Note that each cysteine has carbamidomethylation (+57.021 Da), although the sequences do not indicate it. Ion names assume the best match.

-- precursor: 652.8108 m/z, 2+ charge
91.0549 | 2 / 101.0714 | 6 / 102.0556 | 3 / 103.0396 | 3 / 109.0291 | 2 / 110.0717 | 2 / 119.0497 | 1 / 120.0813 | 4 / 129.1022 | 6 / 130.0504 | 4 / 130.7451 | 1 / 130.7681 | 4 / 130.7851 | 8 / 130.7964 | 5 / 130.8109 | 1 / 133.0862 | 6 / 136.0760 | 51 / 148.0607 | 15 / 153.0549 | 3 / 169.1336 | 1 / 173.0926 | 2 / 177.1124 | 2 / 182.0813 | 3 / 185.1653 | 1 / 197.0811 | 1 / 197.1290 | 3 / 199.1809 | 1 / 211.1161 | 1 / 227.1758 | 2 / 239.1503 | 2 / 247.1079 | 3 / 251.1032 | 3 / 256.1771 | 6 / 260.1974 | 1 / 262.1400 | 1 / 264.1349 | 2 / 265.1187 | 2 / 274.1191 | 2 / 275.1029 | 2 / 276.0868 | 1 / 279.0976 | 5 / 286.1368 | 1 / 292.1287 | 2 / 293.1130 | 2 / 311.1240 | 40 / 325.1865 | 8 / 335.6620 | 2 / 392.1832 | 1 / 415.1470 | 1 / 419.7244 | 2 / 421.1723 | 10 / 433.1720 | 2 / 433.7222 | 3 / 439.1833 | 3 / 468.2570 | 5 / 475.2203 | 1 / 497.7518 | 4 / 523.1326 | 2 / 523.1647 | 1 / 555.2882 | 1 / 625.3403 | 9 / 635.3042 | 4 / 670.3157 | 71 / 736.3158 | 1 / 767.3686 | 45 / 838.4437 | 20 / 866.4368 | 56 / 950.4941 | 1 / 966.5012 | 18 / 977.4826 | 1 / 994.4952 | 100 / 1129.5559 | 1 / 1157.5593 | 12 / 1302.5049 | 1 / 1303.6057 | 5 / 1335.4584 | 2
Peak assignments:
ion	m/z
b9	994.50
b6	670.32
b8	866.44
imm(Y)	136.08
b7	767.37
y2	311.12
a8	838.44
a9	966.50
y1	148.06
b10	1157.56
y3-H2O	421.17
internal PVQ	325.19
imm(Q)	101.07
b2	256.18
b4	468.26
b9 2+	497.75
y1-H2O	130.05
y5	635.30
b8 2+	433.72
imm(E)	102.06
internal VP	197.13
y3	439.18
internal QY	292.13
b6 2+	335.66
internal QY-CO	264.13
y2-H2O	293.11
b2-NH3	239.15
internal PDSD	415.15
internal VP-CO	169.13
b5	555.29
Candidate peptides: {"RVPDSDPVQYE": "99%"}
PTMs: none | Monoisotopic mass: 1303.6044 Da | Precursor mass error: +2.0 ppm | Backbone bonds with an ion: 8 of 10 | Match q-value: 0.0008 | From protein: Melanoma-associated antigen E1 (MAGEE1, Q9HCI5) | Observed mass: 1303.607 Da | Stretches of unproven order: R1-V2, P3-D4

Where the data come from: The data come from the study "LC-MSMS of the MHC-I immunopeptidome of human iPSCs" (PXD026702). Biological source: Homo sapiens. The study profiles MHC class I-presented peptides of human induced pluripotent stem cells to find pluripotency-associated peptides that could serve as shared tumor-specific antigens. Three iPSC lines were analysed either untreated or after interferon gamma treatment to raise MHC-I levels, each in two technical injections. Sample details: strain: Fibro-iPSC; material: cells; treatment: interferon gamma; dose: 40 ng/mL; time: 72 hours; extract: MHC class I immunoprecipitation (W6/32). Digestion: none; peptides measured without protease treatment. Instrument = Q Exactive HF.